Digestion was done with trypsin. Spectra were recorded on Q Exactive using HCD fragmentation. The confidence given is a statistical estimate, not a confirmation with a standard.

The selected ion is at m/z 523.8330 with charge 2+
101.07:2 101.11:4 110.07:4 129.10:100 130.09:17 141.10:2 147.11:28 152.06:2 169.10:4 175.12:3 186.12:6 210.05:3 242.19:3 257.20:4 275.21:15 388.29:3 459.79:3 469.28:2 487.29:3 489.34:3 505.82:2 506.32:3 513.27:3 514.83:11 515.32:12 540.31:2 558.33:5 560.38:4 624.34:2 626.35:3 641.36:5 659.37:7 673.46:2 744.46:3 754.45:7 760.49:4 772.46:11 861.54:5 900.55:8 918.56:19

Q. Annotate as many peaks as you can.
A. a(1) 101.11, y(1)-H2O 129.10, y(1)-NH3 130.09, y(1) 147.11, b(2)-NH3 169.10, b(2) 186.12, IK internal 242.19, y(2)-H2O 257.20, y(2) 275.21, y(3) 388.29, y(9)^2 459.79, b(5)-H2O 469.28, b(5) 487.29, y(4) 489.34, precursor-H2O^2 514.83, precursor-NH3^2 515.32, b(6)-H2O 540.31, b(6) 558.33, y(5) 560.38, b(7)-H2O 641.36, b(7) 659.37, y(6) 673.46, a(8) 744.46, b(8)-H2O 754.45, y(7) 760.49, b(8) 772.46, y(8) 861.54, b(9) 900.55, y(9) 918.56

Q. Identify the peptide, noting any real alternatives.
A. KGTSLATIKK, probability 0.99

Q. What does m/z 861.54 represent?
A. That peak, m/z 861.54, is y(8): the last 8 residues (TSLATIKK), charge 1+.